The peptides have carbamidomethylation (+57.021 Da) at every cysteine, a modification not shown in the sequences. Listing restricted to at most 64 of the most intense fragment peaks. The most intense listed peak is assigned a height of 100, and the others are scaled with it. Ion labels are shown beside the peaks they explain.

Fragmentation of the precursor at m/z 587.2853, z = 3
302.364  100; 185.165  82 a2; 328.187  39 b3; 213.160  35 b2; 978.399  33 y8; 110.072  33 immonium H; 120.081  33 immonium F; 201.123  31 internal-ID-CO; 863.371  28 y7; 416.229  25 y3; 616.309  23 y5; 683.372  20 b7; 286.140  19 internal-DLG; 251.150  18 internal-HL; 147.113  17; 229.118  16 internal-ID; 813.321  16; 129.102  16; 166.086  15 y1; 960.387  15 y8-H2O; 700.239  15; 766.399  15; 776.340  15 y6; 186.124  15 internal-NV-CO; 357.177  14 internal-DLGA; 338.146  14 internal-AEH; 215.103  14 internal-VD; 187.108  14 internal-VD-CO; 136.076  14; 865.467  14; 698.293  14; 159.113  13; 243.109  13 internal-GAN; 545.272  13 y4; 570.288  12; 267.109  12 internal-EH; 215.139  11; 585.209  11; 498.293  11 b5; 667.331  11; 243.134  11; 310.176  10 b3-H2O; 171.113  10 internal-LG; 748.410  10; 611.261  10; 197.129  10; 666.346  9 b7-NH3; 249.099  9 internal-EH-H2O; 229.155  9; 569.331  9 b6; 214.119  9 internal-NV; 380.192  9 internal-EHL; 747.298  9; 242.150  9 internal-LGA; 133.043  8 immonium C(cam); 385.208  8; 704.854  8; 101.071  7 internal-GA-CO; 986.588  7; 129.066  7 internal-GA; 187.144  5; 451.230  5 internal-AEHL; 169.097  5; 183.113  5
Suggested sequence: VIDLGANVDSCAEHLF
ID confidence: near certain
Mods: only the fixed ones
Calculated monoisotopic mass: 1758.8247 Da
Precursor mass error: +5.3 ppm
Cleavages seen: 12 of 15
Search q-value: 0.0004
Precursor neutral mass: 1758.834 Da
Cleavage: one end was not made by the enzyme
Order not shown by the fragments: V1-I2, L4-G5, H14-L15

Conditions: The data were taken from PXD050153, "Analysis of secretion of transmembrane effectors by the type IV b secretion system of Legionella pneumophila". The sample analysed here came from Legionella pneumophila. The digestion used trypsin. Which instrument and fragmentation? Q Exactive and HCD.